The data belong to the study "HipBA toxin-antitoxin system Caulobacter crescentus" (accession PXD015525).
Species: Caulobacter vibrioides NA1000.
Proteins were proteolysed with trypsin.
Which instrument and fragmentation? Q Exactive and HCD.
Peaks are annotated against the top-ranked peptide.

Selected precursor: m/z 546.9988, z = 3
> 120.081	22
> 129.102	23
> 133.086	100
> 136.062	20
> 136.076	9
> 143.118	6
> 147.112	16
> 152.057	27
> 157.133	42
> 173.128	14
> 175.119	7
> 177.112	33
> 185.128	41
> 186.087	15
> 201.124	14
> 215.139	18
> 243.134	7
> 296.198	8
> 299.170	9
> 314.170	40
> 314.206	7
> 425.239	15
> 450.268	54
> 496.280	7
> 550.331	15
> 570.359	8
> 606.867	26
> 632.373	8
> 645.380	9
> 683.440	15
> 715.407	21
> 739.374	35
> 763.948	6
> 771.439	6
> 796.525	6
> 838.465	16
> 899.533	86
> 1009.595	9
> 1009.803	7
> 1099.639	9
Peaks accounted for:
ion	m/z
y1-H2O	129.102
y1	147.112
a2	157.133
LS-CO internal	173.128
b2	185.128
LS internal	201.124
EI-CO internal	215.139
EI internal	243.134
ILS-H2O internal	296.198
b3	314.170
ILS internal	314.206
IPVD internal	425.239
y8 2+	450.268
y10 2+	550.331
y11 2+	606.867
b12-NH3 2+	645.380
y8	899.533
y10	1099.639
Ranked matches:
#1 LAEILSIPVDRVSVK | 0.90
Mods: none; Formula: C74H131N19O22; Theoretical neutral mass: 1637.9716 Da; Precursor mass error: +1.8 ppm; Bond coverage: 6 of 14; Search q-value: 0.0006; Organism: Caulobacter vibrioides; Measured neutral mass: 1637.975 Da; Order not shown by the fragments: L1-A2, S6-I7, P8-V14